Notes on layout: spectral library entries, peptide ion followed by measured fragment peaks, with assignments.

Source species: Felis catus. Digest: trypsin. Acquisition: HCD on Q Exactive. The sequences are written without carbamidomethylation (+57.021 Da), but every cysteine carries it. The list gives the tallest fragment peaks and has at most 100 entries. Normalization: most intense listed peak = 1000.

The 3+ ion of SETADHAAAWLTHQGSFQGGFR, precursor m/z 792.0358
101.071 : 81 Imm-Q
110.072 : 967 Imm-H
120.081 : 116 Imm-F
136.076 : 155
141.102 : 157
159.091 : 219 Imm-W
159.113 : 253
169.097 : 162
171.075 : 68
175.119 : 307 y(1)
178.052 : 69
187.107 : 102
189.087 : 286 a(2)
209.102 : 77 internal HA
210.025 : 118
217.082 : 377 b(2)
239.114 : 128 internal TH
266.125 : 133 internal HQ
284.124 : 501
288.120 : 125 internal TAD
300.119 : 175 b(3)-18
318.129 : 180 b(3)
324.128 : 73 internal ADH
367.170 : 78 internal THQ
369.214 : 206
371.155 : 68 b(4)-18
377.212 : 89
397.210 : 131
398.208 : 73
436.230 : 148 y(4)
543.247 : 79
560.767 : 420 y(10)^2+
564.285 : 78 y(5)
576.309 : 79
606.305 : 92
611.290 : 171 y(11)^2+
613.251 : 88
624.314 : 154
641.253 : 167 b(6)
666.344 : 182
667.826 : 73 y(12)^2+
687.310 : 78 b(13)-18^2+
689.829 : 66
693.335 : 332
696.314 : 79 b(13)^2+
697.835 : 71
698.342 : 678
704.838 : 126
705.328 : 74
711.355 : 98 y(6)
712.282 : 152 b(7)
714.336 : 83
720.011 : 218 y(20)^3+
723.346 : 99
760.354 : 122 b(14)^2+
760.857 : 150 b(14)^2+ M+1
780.354 : 76 b(15)-17^2+
783.324 : 121 b(8)
786.036 : 203 precursor-18^3+
787.380 : 96 y(14)-18^2+
796.394 : 124 y(14)^2+
796.885 : 70
798.390 : 121 y(7)
806.404 : 76
831.912 : 175 y(15)^2+
849.484 : 144
851.398 : 88
854.362 : 272 b(9)
855.409 : 1000 y(8)
863.442 : 223
867.430 : 250 y(16)^2+
868.417 : 89
934.464 : 88
935.476 : 102
935.956 : 149 y(17)^2+
936.464 : 266 y(17)^2+ M+1
937.453 : 75
964.479 : 170
965.471 : 129 y(9)-18
966.438 : 176 y(9)-17
983.468 : 690 y(9)
985.459 : 120
993.463 : 80 y(18)^2+
994.470 : 135
998.469 : 146
999.474 : 246
1012.523 : 91
1029.489 : 120
1040.443 : 234 b(10)
1079.497 : 69 y(20)^2+
1080.004 : 114 y(20)^2+ M+1
1120.531 : 268 y(10)
1122.509 : 71
1153.517 : 132 b(11)
1180.550 : 67
1221.583 : 236 y(11)
1227.565 : 78
1236.561 : 167 b(12)-18
1254.572 : 134 b(12)
1334.632 : 66
Match probability: 0.99

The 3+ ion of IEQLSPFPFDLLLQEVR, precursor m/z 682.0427
107.044 : 72
110.164 : 83
120.081 : 494 Imm-F
135.599 : 96
175.119 : 332 y(1)
201.125 : 92 internal LS
217.134 : 395
221.086 : 120
225.043 : 167
227.263 : 188
239.095 : 408
243.134 : 200 b(2)
258.108 : 125 internal EQ
274.188 : 150 y(2)
295.102 : 128
299.062 : 87
300.062 : 102
360.155 : 610 internal PFD
371.193 : 416 b(3)
403.232 : 125 y(3)
412.872 : 100
513.277 : 97 y(4)-18
531.288 : 559 y(4)
571.304 : 112 b(5)
604.275 : 127 internal PFPFD
644.374 : 1000 y(5)
757.456 : 453 y(6)
815.422 : 118 b(7)
870.537 : 140 y(7)
985.570 : 311 y(8)
1132.618 : 122 y(9)
1229.697 : 134 y(10)
Match probability: 0.99